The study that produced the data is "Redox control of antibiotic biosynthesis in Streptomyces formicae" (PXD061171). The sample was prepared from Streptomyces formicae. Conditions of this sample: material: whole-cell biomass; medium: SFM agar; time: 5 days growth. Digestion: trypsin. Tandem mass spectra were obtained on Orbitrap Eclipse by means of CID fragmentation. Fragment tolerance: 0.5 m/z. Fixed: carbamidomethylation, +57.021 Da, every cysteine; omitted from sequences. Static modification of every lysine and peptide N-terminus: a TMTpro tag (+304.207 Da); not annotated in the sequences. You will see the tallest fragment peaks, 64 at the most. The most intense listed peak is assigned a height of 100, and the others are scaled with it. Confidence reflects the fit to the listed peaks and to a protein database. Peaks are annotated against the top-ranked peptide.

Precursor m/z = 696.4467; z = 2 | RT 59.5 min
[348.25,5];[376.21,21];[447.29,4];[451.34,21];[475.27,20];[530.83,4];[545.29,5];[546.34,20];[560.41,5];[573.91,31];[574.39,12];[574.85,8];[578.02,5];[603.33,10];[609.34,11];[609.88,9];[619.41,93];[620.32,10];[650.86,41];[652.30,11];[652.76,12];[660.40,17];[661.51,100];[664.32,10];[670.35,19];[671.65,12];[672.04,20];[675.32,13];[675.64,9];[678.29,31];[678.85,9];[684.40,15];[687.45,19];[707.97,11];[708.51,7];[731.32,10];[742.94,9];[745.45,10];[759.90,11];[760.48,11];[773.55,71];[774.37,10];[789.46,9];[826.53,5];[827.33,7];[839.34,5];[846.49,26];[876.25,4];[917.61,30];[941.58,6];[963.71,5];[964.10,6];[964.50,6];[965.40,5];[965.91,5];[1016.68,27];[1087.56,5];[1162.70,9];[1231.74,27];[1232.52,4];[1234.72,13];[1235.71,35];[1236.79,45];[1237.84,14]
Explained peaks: 348.25: a1, 376.21: b1, 447.29: a2, 451.34: y1, 475.27: b2, 546.34: b3, 603.33: b4, 619.41: y3, 620.32: y3 13C, 660.40: b5, 687.45: parent-H2O(2+), 745.45: a6, 773.55: b6, 774.37: b6 13C, 789.46: y5, 846.49: y6, 917.61: y7, 941.58: b8, 1016.68: y8
Proposed peptides:
#1 AVAGGLPAK	near certain
Elemental formula: C51[13C]14H112N12[15N]4O16
Explained intensity: 40%
Backbone bonds with an ion: 7 of 8
From protein: Ribose ABC transport system, ATP-binding protein RbsA (KY5_6926, A0A291QKE3)
Protein's organism: Streptomyces formicae